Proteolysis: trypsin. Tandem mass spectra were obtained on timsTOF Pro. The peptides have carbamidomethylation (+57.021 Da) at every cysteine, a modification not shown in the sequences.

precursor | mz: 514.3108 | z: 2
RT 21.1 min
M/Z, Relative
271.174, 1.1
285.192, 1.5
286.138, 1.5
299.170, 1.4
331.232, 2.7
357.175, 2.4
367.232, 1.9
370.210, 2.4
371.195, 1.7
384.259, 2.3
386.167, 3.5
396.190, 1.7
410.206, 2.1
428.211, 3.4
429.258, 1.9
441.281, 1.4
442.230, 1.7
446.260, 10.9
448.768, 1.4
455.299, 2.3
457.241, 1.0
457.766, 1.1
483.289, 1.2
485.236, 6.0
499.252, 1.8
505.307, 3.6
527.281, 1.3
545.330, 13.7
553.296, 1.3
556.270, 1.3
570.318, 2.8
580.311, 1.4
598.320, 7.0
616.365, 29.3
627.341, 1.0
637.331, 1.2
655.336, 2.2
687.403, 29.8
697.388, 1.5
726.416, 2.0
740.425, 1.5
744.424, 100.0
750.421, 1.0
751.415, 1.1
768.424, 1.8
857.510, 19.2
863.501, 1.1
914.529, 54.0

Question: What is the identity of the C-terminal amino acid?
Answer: Lysine [K].

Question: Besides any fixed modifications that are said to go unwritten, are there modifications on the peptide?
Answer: Nope.

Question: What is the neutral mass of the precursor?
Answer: The neutral mass is 1026.607 Da, from (m/z − 1.00728) × 2.

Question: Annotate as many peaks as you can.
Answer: 331.232: y3 | 446.260: y4 | 545.330: y5 | 616.365: y6 | 687.403: y7 | 744.424: y8 | 857.510: y9 | 429.258: y9^2 | 914.529: y10 | 457.766: y10^2 | 483.289: b6 | 697.388: b8 | 768.424: b9 | 726.416: y8-H2O | 448.768: y10-H2O^2 | 750.421: b9-H2O | 863.501: b10-H2O | 455.299: a6 | 740.425: a9 | 505.307: precursor-H2O^2 | 286.138: internal AVD | 299.170: internal GLGA | 357.175: internal AAVD

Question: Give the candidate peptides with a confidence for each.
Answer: LGLGAAVDALK
Reliability: 0.99
Alternatives: none

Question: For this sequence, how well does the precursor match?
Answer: m/z calculated: 514.3109. Resulting error: -0.3 ppm.

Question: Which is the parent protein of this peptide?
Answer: Porin (DAPK24_021260, A0AAV5R4M3, Pichia kluyveri), residues 256 to 266.

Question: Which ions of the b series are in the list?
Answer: b6, b8 and b9.

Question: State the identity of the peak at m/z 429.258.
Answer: The ion observed at m/z 429.258 is y9^2. It represents the last 9 residues (LGAAVDALK), charge 2+.